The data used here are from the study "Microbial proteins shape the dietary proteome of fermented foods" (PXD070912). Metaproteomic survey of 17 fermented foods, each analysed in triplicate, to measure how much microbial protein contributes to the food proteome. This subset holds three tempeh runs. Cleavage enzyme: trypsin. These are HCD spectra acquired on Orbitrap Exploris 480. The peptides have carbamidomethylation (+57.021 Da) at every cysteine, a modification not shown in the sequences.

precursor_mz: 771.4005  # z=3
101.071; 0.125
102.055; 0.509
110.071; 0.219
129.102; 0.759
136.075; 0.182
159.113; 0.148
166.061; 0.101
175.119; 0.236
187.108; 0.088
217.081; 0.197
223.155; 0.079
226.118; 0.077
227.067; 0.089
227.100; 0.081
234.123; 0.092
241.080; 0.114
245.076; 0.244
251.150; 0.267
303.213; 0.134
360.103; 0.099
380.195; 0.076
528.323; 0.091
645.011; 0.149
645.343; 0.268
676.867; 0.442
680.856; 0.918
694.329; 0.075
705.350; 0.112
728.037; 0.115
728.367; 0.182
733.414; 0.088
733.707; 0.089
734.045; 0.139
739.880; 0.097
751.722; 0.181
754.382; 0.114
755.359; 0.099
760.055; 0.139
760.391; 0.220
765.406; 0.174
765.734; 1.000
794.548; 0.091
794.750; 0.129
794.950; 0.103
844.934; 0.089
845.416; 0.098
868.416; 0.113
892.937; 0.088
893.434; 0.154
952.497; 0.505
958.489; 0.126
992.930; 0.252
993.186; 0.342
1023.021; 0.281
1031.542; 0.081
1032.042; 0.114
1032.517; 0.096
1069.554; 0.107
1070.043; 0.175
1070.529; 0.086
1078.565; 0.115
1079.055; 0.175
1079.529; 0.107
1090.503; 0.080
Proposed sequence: LHENIARPSRADFYNPKAGR
Confidence in the match: 90%
Elemental formula: C101H158N34O29; Theoretical neutral mass: 2311.1934 Da; Matched intensity: 52%; Backbone bonds with an ion: 8 of 19; Order taken from the database: N4-R7, P8-D12, Y14-N15, P16-G19
Peak labels: 175.119 y1+, 528.323 y5+, 952.497 y8+, 739.880 y13++, 645.011 y17+++, 1031.542 y18++, 733.707 y19+++, 251.150 b2+, 380.195 b3+, 680.856 b12++, 754.382 b13++, 892.937 b15++, 1069.554 b19++, 844.934 y15-NH3++, 958.489 y17-NH3++, 1023.021 y18-NH3++, 1032.042 b18-H2O++, 1032.517 b18-NH3++, 223.155 a2+, 765.406 prec-H2O+++, 765.734 prec-NH3+++, 102.055 Imm-E, 110.071 Imm-H, 136.075 Imm-Y, 645.343 y17+++ M+1, 734.045 y19+++ M+1, 893.434 b15++ M+1